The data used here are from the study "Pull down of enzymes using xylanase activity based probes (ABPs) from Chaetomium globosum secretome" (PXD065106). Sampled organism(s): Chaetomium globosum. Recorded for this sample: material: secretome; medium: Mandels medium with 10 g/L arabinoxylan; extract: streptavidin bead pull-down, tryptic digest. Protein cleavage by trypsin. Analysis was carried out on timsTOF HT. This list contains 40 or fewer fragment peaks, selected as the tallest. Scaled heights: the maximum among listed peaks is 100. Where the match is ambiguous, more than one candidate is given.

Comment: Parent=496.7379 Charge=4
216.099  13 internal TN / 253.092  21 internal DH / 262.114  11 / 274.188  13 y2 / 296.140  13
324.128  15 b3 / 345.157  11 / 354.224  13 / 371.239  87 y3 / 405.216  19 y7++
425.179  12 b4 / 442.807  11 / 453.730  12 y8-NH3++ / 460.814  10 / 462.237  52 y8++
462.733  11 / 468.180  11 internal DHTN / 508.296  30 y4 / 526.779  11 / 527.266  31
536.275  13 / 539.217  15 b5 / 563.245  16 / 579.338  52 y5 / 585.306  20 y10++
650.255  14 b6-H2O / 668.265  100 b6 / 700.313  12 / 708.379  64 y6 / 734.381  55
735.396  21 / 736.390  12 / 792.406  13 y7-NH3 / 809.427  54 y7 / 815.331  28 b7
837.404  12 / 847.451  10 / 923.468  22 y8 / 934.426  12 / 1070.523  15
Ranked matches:
* ADHTNEFVFNTEAHPVR - 99%
Precursor error: -0.5 ppm
Bond coverage: 12 of 16
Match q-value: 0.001
Source protein: alpha-1,2-Mannosidase (CHGG_09125, Q2GSC9)
Organism: Chaetomium globosum
Precursor neutral mass: 1982.922 Da
Stretches of unproven order: A1-H3, V8-F9, V16-R17